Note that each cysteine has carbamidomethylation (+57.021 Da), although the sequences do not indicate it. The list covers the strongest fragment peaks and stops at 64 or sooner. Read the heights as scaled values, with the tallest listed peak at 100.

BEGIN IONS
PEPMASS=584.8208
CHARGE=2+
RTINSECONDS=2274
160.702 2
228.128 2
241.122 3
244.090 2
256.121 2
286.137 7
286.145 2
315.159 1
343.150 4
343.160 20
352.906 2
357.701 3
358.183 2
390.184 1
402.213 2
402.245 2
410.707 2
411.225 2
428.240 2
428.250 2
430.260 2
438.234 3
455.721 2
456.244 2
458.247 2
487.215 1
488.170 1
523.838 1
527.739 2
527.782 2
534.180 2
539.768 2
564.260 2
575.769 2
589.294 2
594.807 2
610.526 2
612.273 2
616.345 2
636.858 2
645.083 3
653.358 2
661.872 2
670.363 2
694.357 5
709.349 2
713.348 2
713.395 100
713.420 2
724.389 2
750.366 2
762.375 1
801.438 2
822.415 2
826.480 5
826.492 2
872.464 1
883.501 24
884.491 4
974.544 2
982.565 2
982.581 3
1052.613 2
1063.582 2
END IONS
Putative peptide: DAVGIPEAQLR
P(correct): 0.99
Modifications: none
Chemical formula: C50H85N15O17
Precursor mass error: +1.9 ppm
Cleavages seen: 5 of 10
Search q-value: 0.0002
Taxon: Candidatus Lokiarchaeum
Fragment annotation:
286.14 → b3
343.16 → b4
411.23 → internal IPEA
428.25 → a5
438.23 → b5-H2O
456.24 → b5
616.35 → y5
713.40 → y6
826.48 → y7
883.50 → y8
982.57 → y9

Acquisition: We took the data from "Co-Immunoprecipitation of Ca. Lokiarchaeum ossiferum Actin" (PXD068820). organism=Candidatus Lokiarchaeum ossiferum. Sample details: material: formaldehyde-crosslinked cell lysate; treatment: anti-Lokiactin antibody pull-down; extract: immunoprecipitation, on-bead digest. The proteins were cleaved with trypsin. Note that the instrument was timsTOF HT.